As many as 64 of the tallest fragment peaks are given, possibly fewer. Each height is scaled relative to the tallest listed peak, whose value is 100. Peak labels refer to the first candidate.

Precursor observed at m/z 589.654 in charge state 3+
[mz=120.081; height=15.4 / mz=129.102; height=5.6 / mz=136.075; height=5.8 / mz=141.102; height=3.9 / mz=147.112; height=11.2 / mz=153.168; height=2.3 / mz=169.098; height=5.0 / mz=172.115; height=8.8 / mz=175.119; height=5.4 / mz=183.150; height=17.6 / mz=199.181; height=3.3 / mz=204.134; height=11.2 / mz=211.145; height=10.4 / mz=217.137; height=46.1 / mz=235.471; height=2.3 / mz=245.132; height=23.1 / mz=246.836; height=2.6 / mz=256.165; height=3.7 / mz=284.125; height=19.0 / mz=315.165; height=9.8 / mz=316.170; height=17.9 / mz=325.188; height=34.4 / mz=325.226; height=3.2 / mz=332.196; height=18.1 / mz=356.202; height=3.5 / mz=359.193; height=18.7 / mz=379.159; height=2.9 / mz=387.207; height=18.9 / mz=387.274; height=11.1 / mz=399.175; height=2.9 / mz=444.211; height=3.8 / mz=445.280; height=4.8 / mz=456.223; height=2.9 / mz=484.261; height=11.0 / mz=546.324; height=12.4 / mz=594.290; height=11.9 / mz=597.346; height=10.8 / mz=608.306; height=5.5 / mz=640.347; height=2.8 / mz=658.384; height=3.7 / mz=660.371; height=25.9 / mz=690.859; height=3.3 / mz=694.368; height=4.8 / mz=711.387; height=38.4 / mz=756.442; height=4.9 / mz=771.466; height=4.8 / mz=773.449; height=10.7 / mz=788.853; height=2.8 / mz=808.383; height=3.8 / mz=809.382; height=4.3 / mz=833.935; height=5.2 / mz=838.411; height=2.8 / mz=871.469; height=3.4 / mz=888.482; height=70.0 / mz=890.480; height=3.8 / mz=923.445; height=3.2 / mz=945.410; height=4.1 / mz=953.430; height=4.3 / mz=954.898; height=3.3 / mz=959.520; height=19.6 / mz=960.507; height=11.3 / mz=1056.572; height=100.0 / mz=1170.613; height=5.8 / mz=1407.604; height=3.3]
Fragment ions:
y1: 147.112
y2: 204.134
y3: 332.196
y4: 445.280
y5: 546.324
y6: 660.371
y7: 773.449
y8: 888.482
y9: 959.520
y10: 1056.572
y11: 1170.613
b2: 245.132
b3: 316.170
b4: 387.207
b5: 484.261
b6: 597.346
b7: 711.387
y1-H2O: 129.102
y3-NH3: 315.165
b7-NH3: 694.368
a2: 217.137
internal AP-CO: 141.102
internal AP: 169.098
internal PI-CO: 183.150
internal PI: 211.145
internal LAA: 256.165
internal PAD: 284.125
internal PIN: 325.188
internal DINT: 444.211
internal PINPAD: 608.306
Peptide matches:
1) MLAAPINPADINTIQGK, 0.99
Mods: none
Formula: C77H131N21O24S
Theoretical neutral mass: 1765.9397 Da
Bonds covered: 15 of 16
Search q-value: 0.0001
Precursor neutral mass: 1765.940 Da

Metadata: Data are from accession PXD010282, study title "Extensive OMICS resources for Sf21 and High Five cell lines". Organisms in this study: Spodoptera frugiperda and Trichoplusia ni. Sample conditions: strain: High Five; material: cells; extract: tryptic peptides, high pH reversed-phase prefractionated; method: MaxQuant Andromeda peak list, HCD FTMS. Proteins were cut into peptides with trypsin. Peaks come from MaxQuant's processed lists, in which most multiply charged fragments are given as 1+.